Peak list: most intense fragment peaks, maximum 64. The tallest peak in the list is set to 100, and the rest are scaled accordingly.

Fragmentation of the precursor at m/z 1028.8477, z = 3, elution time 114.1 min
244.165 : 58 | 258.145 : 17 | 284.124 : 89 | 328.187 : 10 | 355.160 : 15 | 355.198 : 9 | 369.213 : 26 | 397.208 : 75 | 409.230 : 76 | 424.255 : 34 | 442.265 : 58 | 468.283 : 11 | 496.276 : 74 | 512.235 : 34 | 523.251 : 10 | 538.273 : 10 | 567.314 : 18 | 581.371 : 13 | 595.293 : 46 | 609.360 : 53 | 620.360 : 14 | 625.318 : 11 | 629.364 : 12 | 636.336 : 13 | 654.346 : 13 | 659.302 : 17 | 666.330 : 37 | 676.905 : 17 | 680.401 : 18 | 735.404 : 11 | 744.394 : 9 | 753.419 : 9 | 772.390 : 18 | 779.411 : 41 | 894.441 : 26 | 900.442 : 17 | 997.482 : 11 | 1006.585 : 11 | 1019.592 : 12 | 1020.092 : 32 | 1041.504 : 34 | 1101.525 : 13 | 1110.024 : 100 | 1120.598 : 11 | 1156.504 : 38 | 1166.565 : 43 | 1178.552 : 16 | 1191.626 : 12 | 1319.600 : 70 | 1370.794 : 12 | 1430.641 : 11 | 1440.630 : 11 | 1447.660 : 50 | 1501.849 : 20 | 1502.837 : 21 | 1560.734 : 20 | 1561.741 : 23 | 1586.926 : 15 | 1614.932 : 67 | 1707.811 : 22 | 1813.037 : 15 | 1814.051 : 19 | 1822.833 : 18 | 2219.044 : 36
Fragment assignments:
1110.02: y19^2
284.12: internal PAD
409.23: y3
397.21: internal PADL
496.28: internal PADLV
1319.60: y11
609.36: internal PADLVL
1447.66: y12
595.29: y5
1166.57: y20^2
779.41: y7
666.33: y6
2219.04: y19
1041.50: y9
512.24: internal PEGLD
894.44: y8
1561.74: y13 isotope
1707.81: y14
1560.73: y13
1822.83: y15
258.15: b3
659.30: internal PEGLDF
355.16: internal APAD
636.34: b7-H2O
654.35: b7
735.40: b8-H2O
1430.64: y12-NH3
538.27: y4
523.25: b6-H2O
328.19: internal DLV
355.20: b4
753.42: b8
Best match: SVAPADLVLPEGLDFLQYDFDLAGEPHR
Conf.: 99%
Next best: none
Bonds covered: 17 of 27; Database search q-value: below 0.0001; Protein match: L-erythro-3-methylmalyl-CoA dehydratase (Pden_0566, A1AZI4); Protein's organism: Paracoccus denitrificans; Observed mass: 3083.521 Da; Stretches of unproven order: S1-A3, A5-L7, P10-L13, Y18-D19, P26-R28
Likely also present: RLPIVSLVYDTLMIPTPK, charge 2, m/z 1028.60; its peaks: y2 244.17, y4 442.27, b12 1370.79, b13 1501.85, b14 1614.93, b16 1813.04

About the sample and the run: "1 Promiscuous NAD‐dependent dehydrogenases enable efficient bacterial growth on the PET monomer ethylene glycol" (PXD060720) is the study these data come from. Species sampled: Paracoccus denitrificans SD1. Cell pellets lysed in detergent with heat and sonication, reduced (TCEP), alkylated (iodoacetamide), SP3 cleanup and tryptic digest, C18 desalting; nanoLC C18 reversed-phase, Orbitrap, data-independent acquisition. Sample conditions: material: cells. Enzymatic digestion was performed using trypsin. Acquisition details: instrument Orbitrap Exploris 480, fragmentation HCD.